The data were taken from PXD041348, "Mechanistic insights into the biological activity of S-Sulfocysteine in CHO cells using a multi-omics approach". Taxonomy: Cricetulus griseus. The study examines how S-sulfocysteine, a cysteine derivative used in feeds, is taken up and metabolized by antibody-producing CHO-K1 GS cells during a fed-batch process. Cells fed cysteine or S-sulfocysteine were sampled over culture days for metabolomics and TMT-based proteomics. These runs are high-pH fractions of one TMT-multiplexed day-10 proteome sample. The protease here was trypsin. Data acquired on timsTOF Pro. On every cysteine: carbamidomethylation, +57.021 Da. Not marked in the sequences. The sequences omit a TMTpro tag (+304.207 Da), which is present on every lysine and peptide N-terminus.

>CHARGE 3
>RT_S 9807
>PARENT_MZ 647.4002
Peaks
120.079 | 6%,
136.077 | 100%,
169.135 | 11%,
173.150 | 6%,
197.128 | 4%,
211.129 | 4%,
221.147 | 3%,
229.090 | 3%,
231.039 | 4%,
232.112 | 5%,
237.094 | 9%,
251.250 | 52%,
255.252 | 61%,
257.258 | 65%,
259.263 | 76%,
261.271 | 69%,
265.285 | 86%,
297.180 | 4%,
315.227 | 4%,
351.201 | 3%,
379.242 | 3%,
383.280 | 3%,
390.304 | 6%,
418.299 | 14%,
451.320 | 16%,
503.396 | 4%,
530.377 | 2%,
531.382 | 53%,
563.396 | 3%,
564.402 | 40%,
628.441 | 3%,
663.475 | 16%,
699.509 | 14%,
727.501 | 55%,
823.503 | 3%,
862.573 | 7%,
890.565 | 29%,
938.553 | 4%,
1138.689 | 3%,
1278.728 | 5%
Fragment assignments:
136.077: imm. Y
727.501: b4
531.382: b2
564.402: y2
890.565: b5
451.320: y1
663.475: y3
418.299: b1
699.509: a4
862.573: a5
390.304: a1
823.503: y4
628.441: b3
Potential peptides: {"LLPVYLNCVLK": "99%"}
Modifications: only the fixed ones
Backbone bonds with an ion: 9 of 10
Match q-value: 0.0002
Precursor neutral mass: 1939.179 Da
Order not fixed by the main ion series: L6-N7